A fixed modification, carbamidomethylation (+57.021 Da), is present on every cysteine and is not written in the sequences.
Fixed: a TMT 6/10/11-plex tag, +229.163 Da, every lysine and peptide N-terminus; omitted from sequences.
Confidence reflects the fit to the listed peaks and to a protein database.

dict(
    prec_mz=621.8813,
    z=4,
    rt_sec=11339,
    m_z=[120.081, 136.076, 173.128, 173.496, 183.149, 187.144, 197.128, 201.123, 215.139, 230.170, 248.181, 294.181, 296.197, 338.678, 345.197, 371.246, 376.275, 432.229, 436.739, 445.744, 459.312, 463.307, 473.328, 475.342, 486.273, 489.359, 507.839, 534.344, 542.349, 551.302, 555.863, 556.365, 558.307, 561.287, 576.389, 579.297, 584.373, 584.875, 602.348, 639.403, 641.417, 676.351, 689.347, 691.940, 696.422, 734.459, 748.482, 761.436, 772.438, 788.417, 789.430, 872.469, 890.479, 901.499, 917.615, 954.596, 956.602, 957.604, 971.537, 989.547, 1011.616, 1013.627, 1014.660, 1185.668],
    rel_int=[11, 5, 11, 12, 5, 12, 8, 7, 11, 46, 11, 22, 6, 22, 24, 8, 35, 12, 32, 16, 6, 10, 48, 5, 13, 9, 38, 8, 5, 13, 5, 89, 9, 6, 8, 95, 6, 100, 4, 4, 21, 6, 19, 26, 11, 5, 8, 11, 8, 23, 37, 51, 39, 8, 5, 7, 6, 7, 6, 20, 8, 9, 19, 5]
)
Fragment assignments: 376.28 y1, 473.33 y2, 917.62 y4, 459.31 y4++, 507.84 y5++, 556.37 y6++, 371.25 y6+++, 584.88 y7++, 641.42 y8++, 691.94 y9++, 748.48 y10++, 345.20 b1, 432.23 b2, 579.30 b3, 676.35 b4, 789.43 b5, 890.48 b6, 989.55 b7, 561.29 b3-H2O, 872.47 b6-H2O, 971.54 b7-H2O, 1185.67 b9-H2O, 551.30 a3, 761.44 a5, 173.13 int TV-CO, 187.14 int IT-CO, 197.13 int IT-H2O, 201.12 int TV, 215.14 int IT, 542.35 int PSK, 639.40 int PPSK, 120.08 Imm-F, 230.17 whole tag
Sequence: N(deam)SFPITVITLGPPSKPK - confident, 99%
Modified residues: deamidation on N1 | Elemental formula: C108[13C]12H197N22[15N]3O30 | Calculated mass: 2483.4972 Da | Intensity explained: 71% | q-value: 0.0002 | Residues whose order the peaks leave open: S14-K15

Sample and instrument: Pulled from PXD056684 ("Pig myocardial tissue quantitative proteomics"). This one is from Sus scrofa domesticus. Experimental condition: strain: Large White; material: myocardial tissue. The digest was prepared with trypsin. How were the spectra acquired? On Orbitrap Fusion, using HCD.